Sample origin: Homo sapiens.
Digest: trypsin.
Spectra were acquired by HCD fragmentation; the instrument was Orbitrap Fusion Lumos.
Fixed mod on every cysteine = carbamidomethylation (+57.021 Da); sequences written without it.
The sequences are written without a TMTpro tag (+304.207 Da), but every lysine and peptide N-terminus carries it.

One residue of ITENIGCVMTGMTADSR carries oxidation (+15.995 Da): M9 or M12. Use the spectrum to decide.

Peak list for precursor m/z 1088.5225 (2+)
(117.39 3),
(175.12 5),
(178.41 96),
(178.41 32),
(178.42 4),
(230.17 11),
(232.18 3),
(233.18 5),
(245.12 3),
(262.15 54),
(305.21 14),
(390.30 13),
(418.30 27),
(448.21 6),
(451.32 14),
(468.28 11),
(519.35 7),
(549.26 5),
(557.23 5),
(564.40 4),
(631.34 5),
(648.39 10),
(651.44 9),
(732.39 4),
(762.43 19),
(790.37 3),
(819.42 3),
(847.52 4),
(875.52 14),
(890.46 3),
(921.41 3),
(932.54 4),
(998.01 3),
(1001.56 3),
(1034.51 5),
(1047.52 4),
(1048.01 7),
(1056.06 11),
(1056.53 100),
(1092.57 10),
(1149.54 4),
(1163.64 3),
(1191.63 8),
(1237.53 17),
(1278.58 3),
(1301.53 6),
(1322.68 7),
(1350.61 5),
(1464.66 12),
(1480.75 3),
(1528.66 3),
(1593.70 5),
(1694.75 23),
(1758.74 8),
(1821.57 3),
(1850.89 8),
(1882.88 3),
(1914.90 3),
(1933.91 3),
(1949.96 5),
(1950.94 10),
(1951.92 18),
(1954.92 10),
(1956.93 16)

Agreement with b9 at 1322.68 and b11 at 1480.75 is found for M12 but not for M9. The modification sits at M12, so the peptide is ITENIGCVMTGM[Oxidation]TADSR.

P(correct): 0.95
Fragment annotation:
175.12,y1
262.15,y2
448.21,y4
549.26,y5
1301.53,y12
1528.66,y14
1758.74,y16
418.30,b1
519.35,b2
648.39,b3
762.43,b4
875.52,b5
932.54,b6
1092.57,b7
1191.63,b8
1322.68,b9
1480.75,b11
1914.90,b15
245.12,y2-NH3
790.37,y8-CH4SO
921.41,y9-CH4SO
1237.53,y12-CH4SO
1350.61,y13-CH4SO
1464.66,y14-CH4SO
1593.70,y15-CH4SO
1694.75,y16-CH4SO
1850.89,b15-CH4SO
390.30,a1
847.52,a5
1163.64,a8
1056.53,parent-CH4SO²⁺
305.21,cleaved tag